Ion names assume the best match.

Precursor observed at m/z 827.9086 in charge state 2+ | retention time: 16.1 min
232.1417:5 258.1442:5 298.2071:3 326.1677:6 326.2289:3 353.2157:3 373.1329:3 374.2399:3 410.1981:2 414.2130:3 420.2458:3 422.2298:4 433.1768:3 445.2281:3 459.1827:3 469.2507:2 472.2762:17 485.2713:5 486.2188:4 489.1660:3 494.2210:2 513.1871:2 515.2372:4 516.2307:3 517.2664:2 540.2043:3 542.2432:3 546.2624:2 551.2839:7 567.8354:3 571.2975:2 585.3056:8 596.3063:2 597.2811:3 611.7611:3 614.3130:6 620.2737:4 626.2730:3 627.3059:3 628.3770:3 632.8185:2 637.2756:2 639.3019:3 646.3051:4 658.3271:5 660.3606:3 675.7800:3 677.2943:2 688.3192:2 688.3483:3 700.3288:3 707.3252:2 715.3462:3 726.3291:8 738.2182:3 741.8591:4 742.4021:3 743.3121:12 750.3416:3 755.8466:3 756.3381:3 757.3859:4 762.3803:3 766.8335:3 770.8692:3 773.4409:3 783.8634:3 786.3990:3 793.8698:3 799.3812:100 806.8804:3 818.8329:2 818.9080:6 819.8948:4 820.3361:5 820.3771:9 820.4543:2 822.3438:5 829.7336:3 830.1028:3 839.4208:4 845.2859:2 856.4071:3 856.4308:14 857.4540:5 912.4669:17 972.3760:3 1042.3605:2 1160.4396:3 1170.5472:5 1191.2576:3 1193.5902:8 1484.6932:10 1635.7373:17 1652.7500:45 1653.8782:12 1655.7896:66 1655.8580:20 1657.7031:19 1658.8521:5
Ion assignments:
y4: 472.2762
y7 +PDD: 799.3812
y8 +I: 912.4669
y10 +EE: 1170.5472
y13 +SLN: 1484.6932
b3 +AVS: 258.1442
b5 +LN: 485.2713
b6 +E: 614.3130
b8 +EI: 856.4308
b4-H2O: 353.2157
b6-H2O: 596.3063
b6-NH3: 597.2811
b7-NH3: 726.3291
b8-NH3: 839.4208
p-H2O^2: 818.9080
IPD internal: 326.1677
NEE internal: 373.1329
LNEE internal: 486.2188
Sequence: AVSLNEEIPDDPEVK 0.99
Modifications: none
Calculated monoisotopic mass: 1653.8097 Da
Mass error: -4.3 ppm
Share of listed intensity explained: 33%
Cleavages seen: 7 of 14
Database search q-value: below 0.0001
Taxon: Akkermansia muciniphila
Order not shown by the fragments: A1-V2, L4-N5, P9-D11, P12-K15

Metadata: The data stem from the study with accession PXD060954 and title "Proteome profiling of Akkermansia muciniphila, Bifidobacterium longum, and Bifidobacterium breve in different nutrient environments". The specimen is from Akkermansia muciniphila ATCC BAA-835. Conditions of this sample: strain: ATCC BAA-835; treatment: monoculture; medium: BHI base medium; material: cell pellet; time: 24 h. Proteins were proteolysed with trypsin. The mass spectrometer was timsTOF Pro.